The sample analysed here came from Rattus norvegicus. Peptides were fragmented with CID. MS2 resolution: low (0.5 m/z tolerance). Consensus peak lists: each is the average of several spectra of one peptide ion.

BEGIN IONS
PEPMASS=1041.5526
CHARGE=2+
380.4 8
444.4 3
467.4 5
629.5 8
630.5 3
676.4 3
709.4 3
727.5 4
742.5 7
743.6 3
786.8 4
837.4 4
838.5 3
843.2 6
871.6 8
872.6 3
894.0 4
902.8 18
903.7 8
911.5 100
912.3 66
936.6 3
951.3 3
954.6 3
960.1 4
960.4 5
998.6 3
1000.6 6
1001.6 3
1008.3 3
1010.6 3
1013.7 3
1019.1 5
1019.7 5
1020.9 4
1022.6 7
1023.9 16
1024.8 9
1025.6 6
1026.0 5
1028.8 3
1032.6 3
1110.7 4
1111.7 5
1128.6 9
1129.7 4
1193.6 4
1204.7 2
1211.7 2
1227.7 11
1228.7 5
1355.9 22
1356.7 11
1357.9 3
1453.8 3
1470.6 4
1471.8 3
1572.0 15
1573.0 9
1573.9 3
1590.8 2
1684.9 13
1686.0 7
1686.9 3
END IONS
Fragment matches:
380.4: b3-H2O+
444.4: y4+
629.5: y6+
630.5: y6+ isotope
709.4: b6-H2O+
742.5: y7+
743.6: y7+ isotope
837.4: b7-H2O+
843.2: y15++
871.6: y8+
872.6: y8+ isotope
902.8: y16-H2O++
911.5: y16++
936.6: b8-H2O+
954.6: b8+
960.1: y17++
1000.6: y9+
1001.6: y9+ isotope
1032.6: precursor-H2O++
1110.7: y10-H2O+
1111.7: y10-NH3+
1128.6: y10+
1129.7: y10+ isotope
1193.6: b10-H2O+
1211.7: b10+
1227.7: y11+
1228.7: y11+ isotope
1355.9: y12+
1572.0: y14+
1573.0: y14+ isotope
1684.9: y15+
1686.0: y15+ isotope
Peptide matches: {"YPHITDKVQEEIGQVIGR": "99%"}
Molecular formula: C92H148N26O29
Calculated mass: 2081.0906 Da
Bonds covered: 12 of 17
Protein's organism: Rattus norvegicus
Order not shown by the fragments: T5-D6, G13-Q14, V15-R18